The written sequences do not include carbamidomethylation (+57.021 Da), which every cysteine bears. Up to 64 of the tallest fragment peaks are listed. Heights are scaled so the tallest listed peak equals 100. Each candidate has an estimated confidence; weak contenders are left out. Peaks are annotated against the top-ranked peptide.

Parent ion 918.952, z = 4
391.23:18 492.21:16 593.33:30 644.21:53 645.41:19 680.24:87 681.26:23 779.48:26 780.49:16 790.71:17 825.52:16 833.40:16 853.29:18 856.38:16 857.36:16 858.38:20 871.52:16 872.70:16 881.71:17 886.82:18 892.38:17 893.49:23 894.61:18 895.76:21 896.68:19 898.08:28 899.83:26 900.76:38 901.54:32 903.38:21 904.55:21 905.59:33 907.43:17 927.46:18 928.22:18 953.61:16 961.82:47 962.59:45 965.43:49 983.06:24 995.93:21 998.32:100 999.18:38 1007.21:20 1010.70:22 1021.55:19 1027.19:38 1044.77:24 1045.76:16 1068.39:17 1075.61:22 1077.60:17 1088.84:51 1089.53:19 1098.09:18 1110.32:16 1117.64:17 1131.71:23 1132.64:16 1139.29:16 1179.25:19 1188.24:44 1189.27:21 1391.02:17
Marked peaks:
- y3, 391.23
- y4, 492.21
- y5, 593.33
- y6, 680.24
- y7, 779.48
- y8, 892.38
- y23^3+, 872.70
- b17^2+, 905.59
- b18^2+, 961.82
- b19^2+, 1010.70
- b21^2+, 1131.71
- b22^2+, 1188.24
- b25^2+, 1391.02
- y9-18, 1021.55
- b22-18^2+, 1179.25
- y6 iso1, 681.26
- y7 iso1, 780.49
Suggested sequence: TLGCWPLTGAVESHAQTLPEIIEEM(ox)LVSTTSER as its M+1 isotope
Estimated probability: 90%
Monoisotopic mass: 3670.7859 Da
Share of listed intensity explained: 29%
Observed mass: 3671.779 Da (M+1 peak)
Order not shown by the fragments: T1-A10, V11-T17, E20-I21, E23-M25, S31-R33

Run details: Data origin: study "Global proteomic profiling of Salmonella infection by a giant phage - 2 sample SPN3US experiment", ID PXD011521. Peptides were produced with trypsin as the protease. The experiment used LTQ Orbitrap Velos as its mass spectrometer. Low-resolution MS/MS; allow 0.5 m/z on fragment masses.